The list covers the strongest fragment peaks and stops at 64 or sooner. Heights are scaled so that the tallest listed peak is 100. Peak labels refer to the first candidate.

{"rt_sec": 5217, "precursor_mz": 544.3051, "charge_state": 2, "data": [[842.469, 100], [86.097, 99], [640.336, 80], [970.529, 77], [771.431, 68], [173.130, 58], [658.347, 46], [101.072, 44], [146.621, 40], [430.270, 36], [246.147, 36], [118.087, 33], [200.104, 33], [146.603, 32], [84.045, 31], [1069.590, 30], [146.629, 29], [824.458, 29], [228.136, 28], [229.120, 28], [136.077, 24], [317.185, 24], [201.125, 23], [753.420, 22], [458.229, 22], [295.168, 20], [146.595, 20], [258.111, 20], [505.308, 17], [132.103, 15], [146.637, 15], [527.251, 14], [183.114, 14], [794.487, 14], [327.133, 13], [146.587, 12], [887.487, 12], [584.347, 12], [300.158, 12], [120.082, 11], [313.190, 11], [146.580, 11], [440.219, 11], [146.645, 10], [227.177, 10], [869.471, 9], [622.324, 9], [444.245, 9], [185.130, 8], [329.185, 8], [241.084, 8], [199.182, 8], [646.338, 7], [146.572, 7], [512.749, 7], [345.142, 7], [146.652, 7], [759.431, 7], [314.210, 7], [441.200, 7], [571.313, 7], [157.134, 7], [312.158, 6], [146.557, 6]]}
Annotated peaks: {"842.47": "b8", "86.10": "imm(L/I)", "640.34": "b6-H2O", "970.53": "b9", "771.43": "b7", "173.13": "a2", "658.35": "b6", "101.07": "imm(Q)", "430.27": "y4", "246.15": "y2", "118.09": "y1", "200.10": "internal-AQ", "84.05": "imm(E-H2O)", "824.46": "b8-H2O", "228.14": "y2-H2O", "229.12": "y2-NH3", "317.19": "y3", "201.13": "b2", "753.42": "b7-H2O", "458.23": "b4", "258.11": "internal-QE", "527.25": "b5-H2O", "183.11": "b2-H2O", "327.13": "internal-QES-H2O", "887.49": "y8", "300.16": "y3-NH3", "313.19": "internal-LAQ", "440.22": "b4-H2O", "227.18": "internal-IL", "185.13": "internal-LA", "329.19": "b3", "199.18": "internal-IL-CO", "345.14": "internal-QES", "759.43": "y7", "314.21": "internal-SIL", "441.20": "b4-NH3", "157.13": "internal-LA-CO", "312.16": "b3-NH3"}
Best candidate: SLQESILAQV
How sure: 99%
Alternatives: none
Modified residues: none; Precursor error: +3.3 ppm; Intensity explained: 74%; Backbone bonds with an ion: 7 of 9; Species: Homo sapiens; Neutral mass: 1086.596 Da; Order not shown by the fragments: S1-L2, S5-I6

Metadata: In terms of species, the sample is from Homo sapiens. Conditions of this sample: run type: fraction series; strain: SK-N-MC expressing HLA-A*02:01; material: cells; health: Ewing sarcoma; treatment: untreated; extract: HLA class I peptides (bb7.2 immunoprecipitation); fraction: 6. Data were acquired on peptides that had not been treated with a protease. Spectra were acquired on Orbitrap Fusion.